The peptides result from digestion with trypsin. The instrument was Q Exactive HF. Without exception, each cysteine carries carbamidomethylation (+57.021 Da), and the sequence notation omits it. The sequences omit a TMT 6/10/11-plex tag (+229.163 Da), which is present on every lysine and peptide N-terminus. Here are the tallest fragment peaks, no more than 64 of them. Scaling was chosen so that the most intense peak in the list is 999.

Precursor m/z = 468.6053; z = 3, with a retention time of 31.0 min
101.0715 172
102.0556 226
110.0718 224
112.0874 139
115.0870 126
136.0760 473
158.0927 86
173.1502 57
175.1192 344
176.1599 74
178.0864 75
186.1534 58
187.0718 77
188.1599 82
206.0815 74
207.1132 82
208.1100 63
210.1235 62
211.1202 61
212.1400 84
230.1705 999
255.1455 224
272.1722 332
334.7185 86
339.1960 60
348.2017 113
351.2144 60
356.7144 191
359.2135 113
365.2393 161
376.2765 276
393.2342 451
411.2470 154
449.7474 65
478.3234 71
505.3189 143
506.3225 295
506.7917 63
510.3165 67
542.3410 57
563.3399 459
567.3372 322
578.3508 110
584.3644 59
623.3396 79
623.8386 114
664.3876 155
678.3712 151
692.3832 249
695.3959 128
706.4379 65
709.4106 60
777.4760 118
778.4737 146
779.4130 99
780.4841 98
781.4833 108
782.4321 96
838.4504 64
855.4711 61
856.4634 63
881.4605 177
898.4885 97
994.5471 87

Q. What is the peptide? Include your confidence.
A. YLGEQGVRPR
Match confidence: firm, 99%
Alternatives: nothing close

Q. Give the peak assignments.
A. 230.17: tag ion, 136.08: Imm-Y, 563.34: b3+, 393.23: b1+, 175.12: y1+, 272.17: y2+, 567.34: y5-NH3+, 506.32: b2+, 692.38: b4+, 102.06: Imm-E, 255.15: y2-NH3+, 356.71: y6++, 881.46: y8-NH3+, 101.07: Imm-Q, 365.24: a1+, 664.39: a4+, 411.25: y3-NH3+, 112.09: Imm-R-NH3, 695.40: y6-NH3+, 348.20: y6-NH3++, 898.49: y8+, 994.55: y9-NH3+, 158.09: y1-NH3+, 187.07: internal GE, 478.32: a2+, 510.32: y4-NH3+, 449.75: y8++, 584.36: y5+